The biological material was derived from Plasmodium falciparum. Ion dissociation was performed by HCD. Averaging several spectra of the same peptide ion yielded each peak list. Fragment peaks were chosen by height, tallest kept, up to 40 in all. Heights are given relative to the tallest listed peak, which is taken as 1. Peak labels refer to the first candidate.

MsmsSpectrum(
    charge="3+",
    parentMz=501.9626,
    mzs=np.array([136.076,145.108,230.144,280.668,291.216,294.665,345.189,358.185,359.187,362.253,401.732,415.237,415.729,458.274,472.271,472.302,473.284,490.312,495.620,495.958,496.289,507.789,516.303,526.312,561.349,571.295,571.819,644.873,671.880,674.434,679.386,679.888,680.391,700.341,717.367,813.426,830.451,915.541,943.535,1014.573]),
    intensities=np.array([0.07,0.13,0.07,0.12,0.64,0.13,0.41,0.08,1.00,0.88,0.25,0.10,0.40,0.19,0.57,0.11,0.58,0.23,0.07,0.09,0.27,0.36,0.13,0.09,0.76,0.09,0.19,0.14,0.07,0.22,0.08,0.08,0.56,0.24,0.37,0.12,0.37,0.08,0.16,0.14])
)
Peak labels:
* 145.108 = cleaved tag
* 230.144 = b3^2
* 291.216 = y1
* 294.665 = b4^2
* 359.187 = b5^2
* 362.253 = y2
* 415.729 = b6^2
* 472.271 = b7^2
* 472.302 = y3-18
* 473.284 = y3-17
* 490.312 = y3
* 495.958 = prec-18^3
* 496.289 = prec-17^3
* 507.789 = b8^2
* 561.349 = y4
* 571.295 = b4-17
* 571.819 = b9^2
* 644.873 = y10^2
* 674.434 = y5
* 700.341 = b5-17
* 717.367 = b5
* 813.426 = b6-17
* 830.451 = b6
* 915.541 = a7
* 943.535 = b7
* 1014.573 = b8
Top candidate: (+144.10)-ASREEILAQAK(+144.10), almost certain, 99%
Modified residues: an iTRAQ 4-plex tag on the N-terminus and an iTRAQ 4-plex tag on K11
Calculated monoisotopic mass: 1502.8660 Da
Share of listed intensity explained: 78%
Order taken from the database: S2-R3